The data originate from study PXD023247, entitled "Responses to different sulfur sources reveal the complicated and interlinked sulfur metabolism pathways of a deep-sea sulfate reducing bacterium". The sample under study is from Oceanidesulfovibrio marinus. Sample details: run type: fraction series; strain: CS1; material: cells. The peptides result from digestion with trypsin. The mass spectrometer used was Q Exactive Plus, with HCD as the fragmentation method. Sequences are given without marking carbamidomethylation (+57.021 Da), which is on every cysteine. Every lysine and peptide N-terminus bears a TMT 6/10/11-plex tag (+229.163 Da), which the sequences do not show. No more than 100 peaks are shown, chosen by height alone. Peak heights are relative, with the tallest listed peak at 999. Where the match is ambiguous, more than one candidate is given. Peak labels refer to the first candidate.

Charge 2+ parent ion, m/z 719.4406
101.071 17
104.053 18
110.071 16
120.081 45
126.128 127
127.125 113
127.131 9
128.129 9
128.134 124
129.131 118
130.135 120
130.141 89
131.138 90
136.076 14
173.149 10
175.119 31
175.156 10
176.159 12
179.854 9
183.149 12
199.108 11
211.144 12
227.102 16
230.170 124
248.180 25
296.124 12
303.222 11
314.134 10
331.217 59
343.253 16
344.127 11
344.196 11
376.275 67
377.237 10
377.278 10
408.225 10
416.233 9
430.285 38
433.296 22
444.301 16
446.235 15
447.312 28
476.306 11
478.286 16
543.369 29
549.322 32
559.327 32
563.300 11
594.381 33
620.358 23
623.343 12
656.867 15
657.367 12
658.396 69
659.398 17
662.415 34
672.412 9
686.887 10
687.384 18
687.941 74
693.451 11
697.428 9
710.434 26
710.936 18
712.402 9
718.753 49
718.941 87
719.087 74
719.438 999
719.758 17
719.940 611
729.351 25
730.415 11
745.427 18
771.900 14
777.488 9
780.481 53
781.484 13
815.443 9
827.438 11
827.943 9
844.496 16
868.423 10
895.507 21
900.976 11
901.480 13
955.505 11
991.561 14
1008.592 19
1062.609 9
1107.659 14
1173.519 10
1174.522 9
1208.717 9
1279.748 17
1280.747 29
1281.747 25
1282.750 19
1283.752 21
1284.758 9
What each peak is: {"376.275": "y1", "447.312": "y2", "594.381": "y3", "693.451": "y4", "780.481": "y5", "895.507": "y6", "1008.592": "y7", "1107.659": "y8", "331.217": "b1", "430.285": "b2", "543.369": "b3", "658.396": "b4", "745.427": "b5", "844.496": "b6", "991.561": "b7", "1062.609": "b8", "303.222": "a1", "710.434": "precursor-H2O++", "719.438": "precursor++", "120.081": "imm(F)", "230.170": "whole tag", "126.128": "reporter", "127.125": "reporter", "127.131": "reporter", "128.129": "reporter", "128.134": "reporter", "129.131": "reporter", "130.135": "reporter", "130.141": "reporter", "131.138": "reporter", "377.278": "y1 isotope", "659.398": "b4 isotope", "710.936": "precursor-H2O++ isotope", "719.940": "precursor++ isotope", "781.484": "y5 isotope"}
Assignment: TVLDSVFAK (99%)
Modifications: only the fixed ones
Theoretical neutral mass: 1436.8645 Da
Precursor error: +1.5 ppm
Matched intensity: 73%
Backbone bonds with an ion: 8 of 8
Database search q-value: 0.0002
Neutral mass: 1436.867 Da